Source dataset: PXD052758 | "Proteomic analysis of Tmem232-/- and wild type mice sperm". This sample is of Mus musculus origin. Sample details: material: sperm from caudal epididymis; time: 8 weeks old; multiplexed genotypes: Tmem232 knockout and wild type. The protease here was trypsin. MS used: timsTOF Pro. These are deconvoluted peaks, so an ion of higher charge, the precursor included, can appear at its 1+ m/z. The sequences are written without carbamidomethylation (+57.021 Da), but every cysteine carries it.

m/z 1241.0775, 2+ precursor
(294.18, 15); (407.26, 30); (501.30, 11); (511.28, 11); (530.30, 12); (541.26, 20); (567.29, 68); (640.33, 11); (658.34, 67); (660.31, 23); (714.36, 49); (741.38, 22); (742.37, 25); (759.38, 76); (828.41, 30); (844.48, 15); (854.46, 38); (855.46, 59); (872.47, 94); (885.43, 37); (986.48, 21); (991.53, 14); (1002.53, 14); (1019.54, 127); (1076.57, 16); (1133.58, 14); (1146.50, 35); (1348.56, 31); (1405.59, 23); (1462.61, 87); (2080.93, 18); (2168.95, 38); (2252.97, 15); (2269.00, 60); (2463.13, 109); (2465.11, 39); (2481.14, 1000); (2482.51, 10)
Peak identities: 294.18 y2 +FK, 407.26 y3 +L, 567.29 y4 +C, 714.36 y5 +F, 828.41 y6 +N, 885.43 y7 +G, 986.48 y8 +T, 1146.50 y9 +C, 1348.56 y11 +SD, 1405.59 y12 +G, 1462.61 y13 +G, 2080.93 y18, 2269.00 y20 +TS, 658.34 b6, 759.38 b7 +T, 872.47 b8 +L, 1019.54 b9 +F, 1076.57 b10 +G, 1133.58 b11 +G, 511.28 b5-H2O, 640.33 b6-H2O, 741.38 b7-H2O, 742.37 b7-NH3, 854.46 b8-H2O, 855.46 b8-NH3, 844.48 a8, 2481.14 prec
Putative peptide: VLTSQETLFGGSDCTGNFCLFK [0.99]
Formula: C108H165N27O36S2 | Mass error: +2.1 ppm | Bond coverage: 16 of 21 | Protein match: Serotransferrin (Tf, Q921I1) | Location: 620-641 | Organism: Mus musculus | Measured neutral mass: 2480.140 Da | Peptide ends: one end was not made by the enzyme